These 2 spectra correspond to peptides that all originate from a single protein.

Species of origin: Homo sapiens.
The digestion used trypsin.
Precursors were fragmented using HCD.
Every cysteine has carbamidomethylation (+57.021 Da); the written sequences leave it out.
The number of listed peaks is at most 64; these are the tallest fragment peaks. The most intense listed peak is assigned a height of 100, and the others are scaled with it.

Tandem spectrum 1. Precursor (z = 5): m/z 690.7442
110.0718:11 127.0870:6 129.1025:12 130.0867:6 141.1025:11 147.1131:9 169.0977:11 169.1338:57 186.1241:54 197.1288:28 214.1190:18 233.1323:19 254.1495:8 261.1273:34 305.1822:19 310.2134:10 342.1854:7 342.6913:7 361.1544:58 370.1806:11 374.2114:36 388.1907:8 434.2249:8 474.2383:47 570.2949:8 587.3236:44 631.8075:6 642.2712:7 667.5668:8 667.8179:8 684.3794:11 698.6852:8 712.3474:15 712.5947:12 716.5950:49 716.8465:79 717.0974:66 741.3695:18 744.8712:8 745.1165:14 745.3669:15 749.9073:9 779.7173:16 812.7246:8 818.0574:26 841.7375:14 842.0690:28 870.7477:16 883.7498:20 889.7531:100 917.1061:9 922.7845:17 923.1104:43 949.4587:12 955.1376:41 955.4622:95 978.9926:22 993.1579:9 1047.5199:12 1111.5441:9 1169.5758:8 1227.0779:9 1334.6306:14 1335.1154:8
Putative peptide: NVM[Oxidation]LLPVGSADDGAHSQNEKLNRYNYIEGTK
Reliability: 99%
Annotation: 110.0718 -> immonium H; 129.1025 -> y1-H2O; 130.0867 -> y1-NH3; 147.1131 -> y1; 169.1338 -> PV-CO internal; 186.1241 -> a2; 197.1288 -> PV internal; 214.1190 -> b2; 233.1323 -> M[Oxidation]L-CO internal; 254.1495 -> PVG internal; 261.1273 -> M[Oxidation]L internal; 305.1822 -> y3; 310.2134 -> LPV internal; 361.1544 -> b3; 374.2114 -> M[Oxidation]LL internal; 434.2249 -> y4; 474.2383 -> b4; 570.2949 -> b5-NH3; 587.3236 -> b5; 684.3794 -> b6; 698.6852 -> y17+++; 741.3695 -> y19+++; 749.9073 -> y12++; 779.7173 -> y20+++; 818.0574 -> y21+++; 841.7375 -> y22+++; 842.0690 -> y22+++ M+1; 870.7477 -> y23+++; 889.7531 -> y24+++; 922.7845 -> y25+++; 955.1376 -> y26+++; 978.9926 -> y16++; 1047.5199 -> y17++; 1111.5441 -> y19++

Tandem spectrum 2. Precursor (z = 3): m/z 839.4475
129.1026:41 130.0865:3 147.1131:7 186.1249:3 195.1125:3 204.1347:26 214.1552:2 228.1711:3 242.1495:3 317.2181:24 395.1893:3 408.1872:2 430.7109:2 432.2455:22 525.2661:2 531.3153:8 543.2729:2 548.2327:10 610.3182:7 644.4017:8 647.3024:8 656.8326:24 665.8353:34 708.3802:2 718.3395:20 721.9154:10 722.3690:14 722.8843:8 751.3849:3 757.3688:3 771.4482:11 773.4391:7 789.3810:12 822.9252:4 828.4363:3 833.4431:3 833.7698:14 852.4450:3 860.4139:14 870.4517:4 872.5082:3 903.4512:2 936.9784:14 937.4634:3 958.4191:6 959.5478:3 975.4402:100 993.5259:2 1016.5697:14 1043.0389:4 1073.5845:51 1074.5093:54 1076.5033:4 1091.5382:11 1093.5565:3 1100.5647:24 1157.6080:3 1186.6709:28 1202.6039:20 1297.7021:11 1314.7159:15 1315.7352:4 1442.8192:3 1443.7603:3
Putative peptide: RMMEVAAADVKQLGGSVELVDIGK
Reliability: 99%
Annotation: 129.1026 -> y1-H2O; 130.0865 -> y1-NH3; 147.1131 -> y1; 186.1249 -> y2-H2O; 204.1347 -> y2; 214.1552 -> QL-CO internal; 228.1711 -> VK internal; 242.1495 -> QL internal; 317.2181 -> y3; 395.1893 -> b7++; 430.7109 -> b8++; 432.2455 -> y4; 531.3153 -> y5; 548.2327 -> b4; 644.4017 -> y6; 647.3024 -> b5; 656.8326 -> b12-H2O++; 665.8353 -> b12++; 718.3395 -> b6; 721.9154 -> y14++; 722.3690 -> b13++; 771.4482 -> y15++; 773.4391 -> y7; 789.3810 -> b7; 822.9252 -> b16++; 833.4431 -> prec-H2O+++; 833.7698 -> prec-NH3+++; 860.4139 -> b8; 872.5082 -> y8; 936.9784 -> b18++; 958.4191 -> b9-NH3; 959.5478 -> y9; 975.4402 -> b9; 993.5259 -> b19++; 1016.5697 -> y10; 1043.0389 -> b20++; 1073.5845 -> y11; 1074.5093 -> b10; 1091.5382 -> b21-H2O++; 1100.5647 -> b21++; 1186.6709 -> y12; 1202.6039 -> b11; 1297.7021 -> y13-NH3; 1314.7159 -> y13; 1442.8192 -> y14; 1443.7603 -> b13

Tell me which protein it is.
Cytosolic non-specific dipeptidase (CNDP2, Q96KP4).

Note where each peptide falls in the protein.
RMMEVAAADVKQLGGSVELVDIGK (43-66), NVMLLPVGSADDGAHSQNEKLNRYNYIEGTK (431-461).

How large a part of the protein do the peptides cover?
12% of the protein: 55 of 475 residues.